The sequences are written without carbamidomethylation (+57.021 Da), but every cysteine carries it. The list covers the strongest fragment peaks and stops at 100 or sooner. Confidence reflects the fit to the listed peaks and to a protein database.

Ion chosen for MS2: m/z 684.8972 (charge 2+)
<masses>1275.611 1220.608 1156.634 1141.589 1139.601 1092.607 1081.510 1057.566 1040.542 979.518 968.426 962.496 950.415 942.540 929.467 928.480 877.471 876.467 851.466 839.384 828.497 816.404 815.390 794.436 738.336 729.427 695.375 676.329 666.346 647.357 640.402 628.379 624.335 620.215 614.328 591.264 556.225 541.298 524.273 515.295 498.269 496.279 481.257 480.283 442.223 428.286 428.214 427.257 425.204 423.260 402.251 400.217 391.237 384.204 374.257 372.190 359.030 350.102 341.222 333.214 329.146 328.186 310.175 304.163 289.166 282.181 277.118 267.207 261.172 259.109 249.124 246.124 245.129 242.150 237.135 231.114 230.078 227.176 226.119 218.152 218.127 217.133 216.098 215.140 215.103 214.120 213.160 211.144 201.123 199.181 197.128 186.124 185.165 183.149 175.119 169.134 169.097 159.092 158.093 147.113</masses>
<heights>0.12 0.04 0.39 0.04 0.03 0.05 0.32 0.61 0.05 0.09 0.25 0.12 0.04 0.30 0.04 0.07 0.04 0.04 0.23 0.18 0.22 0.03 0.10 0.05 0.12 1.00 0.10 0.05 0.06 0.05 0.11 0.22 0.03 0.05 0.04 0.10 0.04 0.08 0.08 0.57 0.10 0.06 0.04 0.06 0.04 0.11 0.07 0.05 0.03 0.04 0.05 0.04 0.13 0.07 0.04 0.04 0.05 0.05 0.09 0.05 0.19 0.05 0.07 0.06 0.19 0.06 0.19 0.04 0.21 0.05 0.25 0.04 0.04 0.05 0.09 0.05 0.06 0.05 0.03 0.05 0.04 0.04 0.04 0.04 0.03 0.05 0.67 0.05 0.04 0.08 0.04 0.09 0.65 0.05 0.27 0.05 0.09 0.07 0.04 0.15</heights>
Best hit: VLVDNVTLPSGVR
Match probability: 99%
Formula: C60H105N17O19; Explained intensity: 52%; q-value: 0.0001; Source protein: non-specific serine/threonine protein kinase (A0A8R2GAR9); Position in protein: 85-97; Neutral mass: 1367.780 Da; Residues the ladder does not order: V1-L2, P9-V12
Peak labels:
175.119 y1
515.295 y5
628.379 y6
729.427 y7
828.497 y8
942.540 y9
1057.566 y10
1156.634 y11
213.160 b2
427.257 b4
541.298 b5
158.093 y1-NH3
498.269 y5-NH3
1040.542 y10-NH3
1139.601 y11-NH3
524.273 b5-NH3
185.165 a2
183.149 int. LP-CO
186.124 int. NV-CO
197.128 int. TL-H2O
201.123 int. VT
211.144 int. LP
214.120 int. NV
215.103 int. VD
215.140 int. TL
230.078 int. DN
328.186 int. LVD
329.146 int. VDN
428.214 int. VDNV

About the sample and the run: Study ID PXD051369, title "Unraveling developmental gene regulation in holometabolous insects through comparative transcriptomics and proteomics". The sample was taken from Bombyx mori. The sample: material: whole animal; time: egg, freshly laid (white); stage: egg. Digested with trypsin. Spectra from Orbitrap Exploris 480, fragmentation method HCD.